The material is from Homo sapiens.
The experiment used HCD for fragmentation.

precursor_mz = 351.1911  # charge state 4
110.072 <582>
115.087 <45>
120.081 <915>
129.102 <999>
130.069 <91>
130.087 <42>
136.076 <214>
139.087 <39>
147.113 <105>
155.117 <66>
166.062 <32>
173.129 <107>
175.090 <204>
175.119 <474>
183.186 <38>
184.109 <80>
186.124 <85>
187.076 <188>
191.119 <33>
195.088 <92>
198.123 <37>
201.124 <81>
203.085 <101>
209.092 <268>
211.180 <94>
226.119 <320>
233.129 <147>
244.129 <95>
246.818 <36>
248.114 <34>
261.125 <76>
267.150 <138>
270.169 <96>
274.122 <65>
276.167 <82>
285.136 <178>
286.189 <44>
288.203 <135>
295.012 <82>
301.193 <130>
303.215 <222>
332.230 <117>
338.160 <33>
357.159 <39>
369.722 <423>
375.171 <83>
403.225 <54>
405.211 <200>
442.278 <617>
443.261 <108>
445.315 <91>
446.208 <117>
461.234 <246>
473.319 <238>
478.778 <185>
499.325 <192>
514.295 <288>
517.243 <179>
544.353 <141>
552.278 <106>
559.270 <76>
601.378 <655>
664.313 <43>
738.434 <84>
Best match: DKMAAFHGAGLKR [0.99]
Error: +0.4 ppm
Protein: A disintegrin and metalloproteinase with thrombospondin motifs 4 (ADAMTS4, O75173)
Organism: Homo sapiens
Order not fixed by the main ion series: D1-K2, G10-L11
Labelled peaks: imm. H (110.072), imm. F (120.081), int. MA-CO (175.090), y1+ (175.119), int. HG (195.088), int. MA (203.085), b2-H2O+ (226.119), b2+ (244.129), y7+++ (246.818), int. MAA (274.122), int. FH (285.136), y2-NH3+ (286.189), y6++ (301.193), y2+ (303.215), b3-H2O+ (357.159), y7++ (369.722), b3+ (375.171), y8++ (443.261), b4+ (446.208), y4+ (473.319), y9++ (478.778), y10++ (514.295), b5+ (517.243), y5+ (544.353), y6+ (601.378), b6+ (664.313), y7+ (738.434)